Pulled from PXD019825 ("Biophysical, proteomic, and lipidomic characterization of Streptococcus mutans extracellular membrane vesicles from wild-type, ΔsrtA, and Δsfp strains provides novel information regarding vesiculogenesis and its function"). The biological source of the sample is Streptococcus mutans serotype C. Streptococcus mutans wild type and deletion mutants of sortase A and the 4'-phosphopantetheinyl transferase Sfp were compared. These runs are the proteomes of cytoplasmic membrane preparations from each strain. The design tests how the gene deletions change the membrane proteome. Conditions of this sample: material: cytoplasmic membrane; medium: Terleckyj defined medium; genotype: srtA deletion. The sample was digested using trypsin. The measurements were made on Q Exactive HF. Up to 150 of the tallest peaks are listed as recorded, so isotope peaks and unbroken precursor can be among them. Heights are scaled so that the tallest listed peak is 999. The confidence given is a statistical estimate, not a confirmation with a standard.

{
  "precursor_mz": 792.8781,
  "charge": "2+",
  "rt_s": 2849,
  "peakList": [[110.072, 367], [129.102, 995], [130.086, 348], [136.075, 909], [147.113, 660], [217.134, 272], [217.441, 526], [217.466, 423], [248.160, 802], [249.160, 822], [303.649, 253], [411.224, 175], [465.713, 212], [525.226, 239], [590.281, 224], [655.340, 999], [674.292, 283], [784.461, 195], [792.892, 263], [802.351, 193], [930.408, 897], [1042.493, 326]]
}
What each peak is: y1+ +K (147.113), y2+ +T (248.160), y3+ +Y (411.224), y5+ +PF (655.340), y8+ +MQQ (1042.493), y9++ +H (590.281), b5+ (674.292), b6+ +Q (802.351), b7+ +Q (930.408), b7++ (465.713), y1-H2O+ (129.102), y1-NH3+ (130.086), a2+ (249.160), immonium H (110.072), immonium Y (136.075)
Best hit: YLEHMQQPFYTK
Probability correct: 99%
Competing matches: nothing close
PTMs: none
Theoretical neutral mass: 1583.7442 Da
Precursor mass error: -1.6 ppm
Share of listed intensity explained: 79%
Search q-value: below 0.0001
Taxon: Streptococcus mutans
Order not fixed by the main ion series: Y1-E3, P8-F9